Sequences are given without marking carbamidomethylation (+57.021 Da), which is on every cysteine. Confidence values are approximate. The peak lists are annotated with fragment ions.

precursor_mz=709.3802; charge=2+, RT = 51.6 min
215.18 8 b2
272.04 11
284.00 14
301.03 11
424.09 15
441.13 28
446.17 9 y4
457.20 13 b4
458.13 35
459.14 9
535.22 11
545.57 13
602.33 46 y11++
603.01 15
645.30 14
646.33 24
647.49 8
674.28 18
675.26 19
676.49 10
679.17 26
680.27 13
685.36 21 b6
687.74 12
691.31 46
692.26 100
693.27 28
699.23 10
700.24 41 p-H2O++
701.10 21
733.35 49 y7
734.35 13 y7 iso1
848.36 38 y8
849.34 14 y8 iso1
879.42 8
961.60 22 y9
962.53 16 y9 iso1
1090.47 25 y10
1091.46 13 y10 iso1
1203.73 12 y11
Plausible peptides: {"TLIELDGTENKGK": "99%"}
PTMs: none | Mass error: -0.1 ppm | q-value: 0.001 | Order taken from the database: T1-L2, G7-E9, N10-K13

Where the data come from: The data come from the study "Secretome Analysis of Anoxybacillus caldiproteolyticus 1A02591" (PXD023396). In terms of species, the sample is from Thermaerobacillus caldiproteolyticus. Conditions of this sample: strain: 1A02591; material: culture supernatant (secretome); medium: casein medium (0.3% casein, 0.2% yeast extract, artificial seawater, pH 7.5); time: 12 h growth at 55°C; extract: TCA/acetone precipitated proteins, trypsin digest; genome: JAEILW000000000. Peptides were generated by digestion with trypsin. Instrument: LTQ Orbitrap Elite; fragmentation: CID. MS2 resolution: low (0.5 m/z tolerance).